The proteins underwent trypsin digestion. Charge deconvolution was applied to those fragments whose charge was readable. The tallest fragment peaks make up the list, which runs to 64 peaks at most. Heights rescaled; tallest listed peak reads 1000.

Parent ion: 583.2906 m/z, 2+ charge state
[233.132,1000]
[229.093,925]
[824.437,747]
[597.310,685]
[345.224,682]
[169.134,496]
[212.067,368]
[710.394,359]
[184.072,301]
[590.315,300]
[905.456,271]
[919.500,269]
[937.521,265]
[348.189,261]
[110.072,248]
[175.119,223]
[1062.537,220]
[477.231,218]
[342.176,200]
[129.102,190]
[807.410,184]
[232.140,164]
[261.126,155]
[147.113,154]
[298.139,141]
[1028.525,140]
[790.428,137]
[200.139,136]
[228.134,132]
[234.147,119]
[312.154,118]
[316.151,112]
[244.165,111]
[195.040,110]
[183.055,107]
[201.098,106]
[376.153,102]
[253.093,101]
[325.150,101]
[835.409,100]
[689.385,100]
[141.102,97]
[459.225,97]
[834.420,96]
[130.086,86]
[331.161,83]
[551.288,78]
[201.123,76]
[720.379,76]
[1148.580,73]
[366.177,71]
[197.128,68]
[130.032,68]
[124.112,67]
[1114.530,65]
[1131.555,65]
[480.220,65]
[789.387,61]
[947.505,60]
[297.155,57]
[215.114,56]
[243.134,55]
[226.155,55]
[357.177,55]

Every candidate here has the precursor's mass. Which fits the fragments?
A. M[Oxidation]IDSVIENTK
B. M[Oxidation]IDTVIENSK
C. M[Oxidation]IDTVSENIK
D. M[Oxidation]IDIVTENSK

B. Matched b and y ions: 5 for A, 10 for B, 7 for C and 8 for D.

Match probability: 99%
Annotated peaks:
y1-H2O: 129.10
y1-NH3: 130.09
y1: 147.11
b2-CH4SO: 197.13
a2: 233.13
y2: 234.15
b2: 261.13
internal DTV-H2O: 298.14
b3-CH4SO: 312.15
internal DTV: 316.15
y3-NH3: 331.16
y3: 348.19
internal IEN: 357.18
b3: 376.15
y4-H2O: 459.23
y4: 477.23
y5: 590.32
y6: 689.39
y7: 790.43
y8: 905.46